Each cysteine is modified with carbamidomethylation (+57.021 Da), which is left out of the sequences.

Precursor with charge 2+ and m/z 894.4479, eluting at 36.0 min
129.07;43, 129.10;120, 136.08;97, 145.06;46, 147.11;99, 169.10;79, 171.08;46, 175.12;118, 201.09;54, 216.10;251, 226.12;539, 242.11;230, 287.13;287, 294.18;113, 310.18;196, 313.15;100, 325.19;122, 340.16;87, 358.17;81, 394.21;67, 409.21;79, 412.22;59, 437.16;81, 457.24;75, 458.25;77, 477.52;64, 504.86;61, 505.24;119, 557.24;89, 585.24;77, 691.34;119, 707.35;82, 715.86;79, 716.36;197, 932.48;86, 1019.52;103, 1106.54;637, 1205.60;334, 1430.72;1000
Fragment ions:
  175.12 y1
  691.34 y6
  932.48 y9
  1019.52 y10
  1106.54 y11
  1205.60 y12
  1430.72 y14
  715.86 y14++
  145.06 b2
  216.10 b3
  287.13 b4
  358.17 b5
  707.35 y14-NH3++
  340.16 b5-H2O
  129.07 internal GA
  169.10 internal AP
  226.12 internal PQ
  325.19 internal PQV
  412.22 internal PQVS
Proposed sequence: SGAAAPQVSSGAISTVNDR
Confidence: firm, 99%
Close rivals: none found
Error: +0.2 ppm; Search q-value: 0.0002; Protein match: Myosin motor domain-containing protein (PANT1444_LOCUS21953, A0A7S0I6D7); Protein positions: 334-352; Species: Phaeocystis antarctica; Observed mass: 1786.881 Da; Order not fixed by the main ion series: S1-G2, P6-Q7, G11-I13, S14-D18

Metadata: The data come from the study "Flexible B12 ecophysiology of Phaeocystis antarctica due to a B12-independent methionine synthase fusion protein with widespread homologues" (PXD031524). Source organism: Phaeocystis antarctica. The protease here was trypsin. Instrument = Q Exactive.